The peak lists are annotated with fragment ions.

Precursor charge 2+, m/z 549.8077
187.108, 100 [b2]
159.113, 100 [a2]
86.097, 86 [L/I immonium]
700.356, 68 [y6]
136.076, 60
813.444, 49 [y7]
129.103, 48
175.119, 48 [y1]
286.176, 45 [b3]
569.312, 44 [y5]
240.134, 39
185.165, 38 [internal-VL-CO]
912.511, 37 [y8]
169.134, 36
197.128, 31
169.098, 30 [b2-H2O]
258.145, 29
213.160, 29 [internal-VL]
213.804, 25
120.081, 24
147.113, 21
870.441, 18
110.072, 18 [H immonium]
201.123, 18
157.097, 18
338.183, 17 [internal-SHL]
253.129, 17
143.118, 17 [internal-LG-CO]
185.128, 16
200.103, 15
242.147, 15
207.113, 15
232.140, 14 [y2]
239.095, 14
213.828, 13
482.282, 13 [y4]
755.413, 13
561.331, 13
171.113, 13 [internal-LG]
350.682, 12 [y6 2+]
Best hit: SVVLMSHLGR (high)
Chemical formula: C47H83N15O13S; Intensity explained: 61%; Cleavages seen: 7 of 9; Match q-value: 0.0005; Neutral mass: 1097.601 Da; Order not fixed by the main ion series: S1-V2, H7-L8

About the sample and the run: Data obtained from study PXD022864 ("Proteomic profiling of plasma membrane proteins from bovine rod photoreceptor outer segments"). Species listed for the study: Bos taurus and Mus musculus. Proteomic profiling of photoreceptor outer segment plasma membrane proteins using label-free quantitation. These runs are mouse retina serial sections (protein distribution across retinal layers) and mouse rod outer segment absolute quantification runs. Conditions of this sample: material: retina serial section; section number: 4. Proteins were digested with trypsin. Acquisition: HCD on Q Exactive HF.